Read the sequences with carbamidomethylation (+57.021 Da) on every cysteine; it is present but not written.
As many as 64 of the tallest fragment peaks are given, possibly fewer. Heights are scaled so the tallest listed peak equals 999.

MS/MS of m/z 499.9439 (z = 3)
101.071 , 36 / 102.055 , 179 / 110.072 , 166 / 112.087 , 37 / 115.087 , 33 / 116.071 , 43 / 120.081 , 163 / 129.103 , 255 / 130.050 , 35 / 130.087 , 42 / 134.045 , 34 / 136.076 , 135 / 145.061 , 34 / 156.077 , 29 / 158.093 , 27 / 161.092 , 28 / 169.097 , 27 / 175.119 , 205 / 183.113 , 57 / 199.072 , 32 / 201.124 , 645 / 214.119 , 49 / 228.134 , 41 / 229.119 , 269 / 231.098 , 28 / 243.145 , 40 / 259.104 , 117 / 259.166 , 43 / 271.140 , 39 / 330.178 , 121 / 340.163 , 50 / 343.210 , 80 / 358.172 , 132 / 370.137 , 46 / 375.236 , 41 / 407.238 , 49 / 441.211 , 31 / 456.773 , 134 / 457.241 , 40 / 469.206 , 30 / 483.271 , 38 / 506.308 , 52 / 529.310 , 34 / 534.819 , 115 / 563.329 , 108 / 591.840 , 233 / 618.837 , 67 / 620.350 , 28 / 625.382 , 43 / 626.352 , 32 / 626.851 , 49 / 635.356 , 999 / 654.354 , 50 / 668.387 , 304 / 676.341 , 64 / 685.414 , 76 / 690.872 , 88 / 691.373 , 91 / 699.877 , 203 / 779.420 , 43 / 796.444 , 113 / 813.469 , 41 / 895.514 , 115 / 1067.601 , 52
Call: VESGGGVVQPGRSLR
Conf.: very high
Molecular formula: C62H108N22O21; Cleavages seen: 11 of 14; Measured neutral mass: 1496.810 Da
Marked peaks: 101.071 is immonium Q, 102.055 is immonium E, 112.087 is immonium R-NH3, 145.061 is internal SG, 158.093 is y1-NH3+, 175.119 is y1+, 201.124 is a2+, 214.119 is internal GGV, 228.134 is internal VQ, 229.119 is b2+, 259.104 is internal SGGG, 271.140 is internal GGGV, 343.210 is y6++, 375.236 is y3+, 407.238 is y7++, 456.773 is y8++, 469.206 is b6-H2O+, 506.308 is y9++, 534.819 is y10++, 563.329 is y11++, 591.840 is y12++, 626.352 is y13-H2O++, 635.356 is y13++, 668.387 is y6-NH3+, 685.414 is y6+, 690.872 is y14-H2O++, 691.373 is y14-H2O++ isotope, 699.877 is y14++, 796.444 is y7-NH3+, 813.469 is y7+, 895.514 is y8-NH3+

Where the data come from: Material from Homo sapiens was analysed. HLA-DQ was affinity purified with anti-DQ antibody SPV-L3, and peptides were acid eluted and desalted on C18 tips. Analysis used nano-LC on a PepMap C18 15 cm column with a 45 min gradient, Q Exactive data-dependent MS/MS, and MaxQuant label-free quantification. The sample: strain: EBV-transformed B-lymphoblastoid cell line; material: cells; medium: RPMI with 10% fetal calf serum; extract: HLA-DQ bound peptides, anti-DQ affinity purification and acid elution; method: nano-LC C18, Q Exactive data-dependent acquisition, positive mode. Fragmentation technique: HCD.